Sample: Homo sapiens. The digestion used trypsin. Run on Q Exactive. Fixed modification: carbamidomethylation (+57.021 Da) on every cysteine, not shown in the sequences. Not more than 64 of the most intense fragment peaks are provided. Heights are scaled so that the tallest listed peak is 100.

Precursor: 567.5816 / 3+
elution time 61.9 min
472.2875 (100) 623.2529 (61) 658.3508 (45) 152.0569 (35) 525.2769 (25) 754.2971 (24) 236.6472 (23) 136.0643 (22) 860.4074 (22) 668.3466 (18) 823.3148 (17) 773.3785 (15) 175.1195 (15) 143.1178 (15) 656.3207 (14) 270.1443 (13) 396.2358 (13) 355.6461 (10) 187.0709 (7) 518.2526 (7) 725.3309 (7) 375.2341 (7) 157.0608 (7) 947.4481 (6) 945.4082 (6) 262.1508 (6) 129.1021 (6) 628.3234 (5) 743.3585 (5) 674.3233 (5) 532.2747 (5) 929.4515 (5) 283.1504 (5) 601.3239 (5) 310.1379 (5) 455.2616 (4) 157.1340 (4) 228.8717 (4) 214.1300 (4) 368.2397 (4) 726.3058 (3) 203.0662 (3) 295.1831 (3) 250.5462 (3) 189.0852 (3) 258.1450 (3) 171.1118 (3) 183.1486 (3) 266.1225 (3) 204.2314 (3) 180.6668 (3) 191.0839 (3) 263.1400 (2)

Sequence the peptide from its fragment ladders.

The precursor ion (m/z 567.5816, charge 3+) has a neutral mass of 1699.723 Da.

y series read C-terminus first; origin at water plus a proton (19.018):
y1 175.1195: +156.1017 = R
y2 262.1508: +87.0313 = S
y3 375.2341: +113.0833 = L/I
y4 472.2875: +97.0534 = P
y5 601.3239: +129.0364 = E
y6 658.3508: +57.0269 = G
y7 773.3785: +115.0277 = D
y8 860.4074: +87.0289 = S
y9 947.4481: +87.0407 = S
How far from the last y ion to MH+? 753.28 = a gap (residues unknown)

b series, N-terminal end first, starting from the mass of a proton (1.007):
b2 214.1300: +213.1227 = a gap consistent with G + R, or N + V
b? 623.2529: +409.1229 = a gap (residues unknown)
b? 754.2971: +131.0442 = M

These singly charged ions give only part of the sequence: [213.1227][409.1229]MSSDGEPLSR. Any L could be I.

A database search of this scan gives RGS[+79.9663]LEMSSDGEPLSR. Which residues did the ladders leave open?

213.1227 Da is RG, whose residues add up to 213.123.
409.1229 Da is S[+79.9663]LE, whose residues add up to 409.125.
The whole peptide comes to 1699.724 Da, against 1699.723 measured.

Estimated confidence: almost certain, 99%
What each peak is:
472.2875,y4
623.2529,b5
658.3508,y6
525.2769,b5-H3PO4
754.2971,b6
236.6472,y4++
860.4074,y8
823.3148,b7-H2O
773.3785,y7
175.1195,y1
656.3207,b6-H3PO4
396.2358,b4-H3PO4
187.0709,int. GE
375.2341,y3
947.4481,y9
945.4082,b9-H3PO4
262.1508,y2
743.3585,b7-H3PO4
283.1504,b3-H3PO4
601.3239,y5
455.2616,y4-NH3
214.1300,b2
203.0662,int. SD
263.1400,b5-H3PO4++